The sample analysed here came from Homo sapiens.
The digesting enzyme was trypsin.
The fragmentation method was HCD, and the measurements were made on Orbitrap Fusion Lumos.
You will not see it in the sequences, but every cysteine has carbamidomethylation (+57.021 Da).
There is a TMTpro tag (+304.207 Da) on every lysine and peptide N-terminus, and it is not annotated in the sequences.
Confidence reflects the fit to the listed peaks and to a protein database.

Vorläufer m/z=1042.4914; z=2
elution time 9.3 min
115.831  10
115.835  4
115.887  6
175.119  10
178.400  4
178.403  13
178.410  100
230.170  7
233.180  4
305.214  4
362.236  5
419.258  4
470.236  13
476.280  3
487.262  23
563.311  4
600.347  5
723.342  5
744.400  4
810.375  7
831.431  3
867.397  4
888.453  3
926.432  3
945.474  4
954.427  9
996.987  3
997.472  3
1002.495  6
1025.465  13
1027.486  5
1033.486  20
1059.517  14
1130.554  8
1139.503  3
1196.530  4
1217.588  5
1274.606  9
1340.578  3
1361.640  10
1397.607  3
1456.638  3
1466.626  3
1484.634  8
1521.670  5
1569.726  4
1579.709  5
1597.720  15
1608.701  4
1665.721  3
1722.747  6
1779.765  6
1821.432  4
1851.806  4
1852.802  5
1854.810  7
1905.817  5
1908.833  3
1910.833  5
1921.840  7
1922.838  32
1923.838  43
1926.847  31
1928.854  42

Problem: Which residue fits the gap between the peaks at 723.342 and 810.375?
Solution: gap=87.033; residue=serine (S); residue mass=87.032

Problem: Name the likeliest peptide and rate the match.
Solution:
1) GGGSCSGSAGGGGSGSLPSQR (confidence 99%)

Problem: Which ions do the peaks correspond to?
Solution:
175.119 → y1
305.214 → whole tag
362.236 → b1
419.258 → b2
470.236 → y4-NH3
476.280 → b3
487.262 → y4
563.311 → b4
600.347 → y5
723.342 → b5
744.400 → y7
810.375 → b6
831.431 → y8
867.397 → b7
888.453 → y9
926.432 → a8
945.474 → y10
954.427 → b8
997.472 → a9
1002.495 → y11
1025.465 → b9
1033.486 → precursor-H2O²⁺
1059.517 → y12
1130.554 → y13
1139.503 → b11
1196.530 → b12
1217.588 → y14
1274.606 → y15
1340.578 → b14
1361.640 → y16
1397.607 → b15
1456.638 → a16
1466.626 → b16-H2O
1484.634 → b16
1521.670 → y17
1569.726 → a17
1579.709 → b17-H2O
1597.720 → b17
1608.701 → y18
1665.721 → y19
1722.747 → y20

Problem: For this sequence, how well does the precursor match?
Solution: The expected m/z is 1042.4909, making the error +0.4 ppm.